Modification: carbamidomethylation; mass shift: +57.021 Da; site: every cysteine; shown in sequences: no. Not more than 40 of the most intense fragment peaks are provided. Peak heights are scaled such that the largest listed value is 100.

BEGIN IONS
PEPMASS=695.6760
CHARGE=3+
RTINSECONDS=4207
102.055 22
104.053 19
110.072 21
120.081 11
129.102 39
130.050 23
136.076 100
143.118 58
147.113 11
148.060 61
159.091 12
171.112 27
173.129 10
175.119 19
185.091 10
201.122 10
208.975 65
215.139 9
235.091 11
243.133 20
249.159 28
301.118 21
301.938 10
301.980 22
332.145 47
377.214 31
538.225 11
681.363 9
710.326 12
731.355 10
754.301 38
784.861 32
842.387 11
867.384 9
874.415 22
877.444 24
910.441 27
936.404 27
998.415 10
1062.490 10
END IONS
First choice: AVYPHINDLSTGKLEDPSE 0.90
Calculated monoisotopic mass: 2084.0062 Da
Error: -0.0 ppm
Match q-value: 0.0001
Measured neutral mass: 2084.006 Da
Peak annotations:
148.060,y1
235.091,y2
332.145,y3
874.415,y8
1062.490,y10
171.112,b2
681.363,b6
910.441,b8
877.444,b16++
130.050,y1-H2O
143.118,a2
173.129,internal LS-CO
185.091,internal PS
201.122,internal LS
215.139,internal LE-CO
243.133,internal LE
102.055,imm(E)
110.072,imm(H)
136.076,imm(Y)
Likely interfering peptide: HDGEVTDLSMCQWM[Oxidation]TTR (3+), giving y1 175.119, y3 377.214, b5 538.225, y5 710.326, b7 754.301, b8 867.384, y7 998.415

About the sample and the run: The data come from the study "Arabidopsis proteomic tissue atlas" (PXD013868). Derived from Arabidopsis thaliana. Conditions of this sample: strain: Columbia-0; genotype: wild type. Proteolytic enzyme: trypsin. Setup: Q Exactive HF, HCD.